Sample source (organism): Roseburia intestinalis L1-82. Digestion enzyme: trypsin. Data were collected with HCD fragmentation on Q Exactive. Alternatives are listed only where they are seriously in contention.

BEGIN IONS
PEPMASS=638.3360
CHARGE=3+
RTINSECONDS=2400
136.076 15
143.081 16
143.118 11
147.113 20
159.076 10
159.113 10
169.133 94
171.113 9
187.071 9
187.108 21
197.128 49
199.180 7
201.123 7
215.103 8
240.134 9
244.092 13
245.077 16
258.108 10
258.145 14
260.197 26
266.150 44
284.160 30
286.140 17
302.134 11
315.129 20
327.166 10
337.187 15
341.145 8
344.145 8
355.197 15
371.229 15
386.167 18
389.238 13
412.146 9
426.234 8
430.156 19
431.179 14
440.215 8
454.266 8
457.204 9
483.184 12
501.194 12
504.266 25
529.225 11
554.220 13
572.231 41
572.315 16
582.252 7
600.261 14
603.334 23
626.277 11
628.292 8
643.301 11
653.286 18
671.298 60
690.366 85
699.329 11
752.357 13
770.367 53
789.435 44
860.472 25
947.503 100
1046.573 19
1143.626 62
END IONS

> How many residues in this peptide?
Length: 20 residues.

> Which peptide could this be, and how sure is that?
AAGGEADVVPVSAVSVDELK, very strong

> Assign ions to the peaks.
b2+ = 143.081, internal AV-CO = 143.118, y1+ = 147.113, internal SA = 159.076, internal VS-CO = 159.113, internal VP-CO = 169.133, internal AV = 171.113, internal GE = 187.071, internal VS = 187.108, internal VP = 197.128, internal DV = 215.103, internal VSA-H2O = 240.134, internal GGE = 244.092, internal DE = 245.077, internal GEA = 258.108, internal VSA = 258.145, y2+ = 260.197, internal PVS-H2O = 266.150, internal PVS = 284.160, internal ADV = 286.140, internal SVD = 302.134, internal AGGE = 315.129, internal VDE = 344.145, internal PVSA = 355.197, y3-H2O+ = 371.229, b5+ = 386.167, y3+ = 389.238, internal SVDE = 431.179, internal PVSAV = 454.266, b6+ = 457.204, y4+ = 504.266, b7-H2O+ = 554.220, b7+ = 572.231, y11++ = 572.315, y5+ = 603.334, a8+ = 643.301, b8-H2O+ = 653.286, b8+ = 671.298, y6+ = 690.366, b9-H2O+ = 752.357, b9+ = 770.367, y7+ = 789.435, y8+ = 860.472, y9+ = 947.503, y10+ = 1046.573, y11+ = 1143.626

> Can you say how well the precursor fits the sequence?
Referenced to the computed m/z of 638.3336, the error is +3.8 ppm.

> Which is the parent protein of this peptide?
Flavodoxin (ROSINTL182_08617, C7GFB2), residues 39 to 58 (other genes whose proteins hold it: 1).

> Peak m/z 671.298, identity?
The ion observed at m/z 671.298 is b8+. It represents the first 8 residues (AAGGEADV), charge 1+.